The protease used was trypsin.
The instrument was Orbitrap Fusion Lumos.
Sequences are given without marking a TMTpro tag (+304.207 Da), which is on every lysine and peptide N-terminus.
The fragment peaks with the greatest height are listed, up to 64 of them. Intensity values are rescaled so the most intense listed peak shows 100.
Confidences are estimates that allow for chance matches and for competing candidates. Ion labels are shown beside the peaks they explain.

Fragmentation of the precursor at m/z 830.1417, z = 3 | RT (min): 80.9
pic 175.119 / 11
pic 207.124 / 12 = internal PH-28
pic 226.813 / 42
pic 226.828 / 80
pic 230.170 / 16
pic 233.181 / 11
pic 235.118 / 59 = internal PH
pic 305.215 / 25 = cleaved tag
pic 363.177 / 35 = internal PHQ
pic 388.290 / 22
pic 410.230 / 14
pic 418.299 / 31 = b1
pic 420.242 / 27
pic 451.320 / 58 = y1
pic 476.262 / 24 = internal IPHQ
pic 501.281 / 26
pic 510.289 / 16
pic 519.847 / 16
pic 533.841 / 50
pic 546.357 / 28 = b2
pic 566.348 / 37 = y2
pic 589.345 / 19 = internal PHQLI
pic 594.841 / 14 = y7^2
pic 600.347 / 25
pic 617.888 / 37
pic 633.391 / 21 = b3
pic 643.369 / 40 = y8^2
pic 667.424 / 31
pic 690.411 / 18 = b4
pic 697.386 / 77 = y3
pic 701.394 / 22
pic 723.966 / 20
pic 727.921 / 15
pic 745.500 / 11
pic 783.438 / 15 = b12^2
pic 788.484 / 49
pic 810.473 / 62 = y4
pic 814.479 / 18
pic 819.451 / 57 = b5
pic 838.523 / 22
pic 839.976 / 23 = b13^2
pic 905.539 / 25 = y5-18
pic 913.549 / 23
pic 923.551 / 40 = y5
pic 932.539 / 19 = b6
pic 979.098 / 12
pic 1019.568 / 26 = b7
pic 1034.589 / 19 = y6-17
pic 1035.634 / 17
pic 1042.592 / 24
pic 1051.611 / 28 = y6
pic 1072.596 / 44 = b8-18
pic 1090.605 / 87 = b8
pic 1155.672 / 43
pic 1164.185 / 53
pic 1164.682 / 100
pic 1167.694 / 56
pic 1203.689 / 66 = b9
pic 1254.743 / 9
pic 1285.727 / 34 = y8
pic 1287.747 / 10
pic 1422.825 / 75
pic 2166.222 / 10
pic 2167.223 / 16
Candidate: IQSGELSAIPHQLIMDK
Conf.: confident, 99%
Modified residues: only the fixed ones; Molecular formula: C98[13C]14H188N24[15N]4O32S; Mass error: +0.7 ppm; Share of listed intensity explained: 50%; Cleavages seen: 16 of 16; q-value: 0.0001; Precursor neutral mass: 2487.403 Da
Further peaks fit a co-eluting peptide: DLTKPAVLEVITPTQVR (3+, m/z 830.17): y1 175.119, y5 600.347, y6 701.394, y7 814.479, y8 913.549, y9 1042.592, y10 1155.672, y11 1254.743, y13 1422.825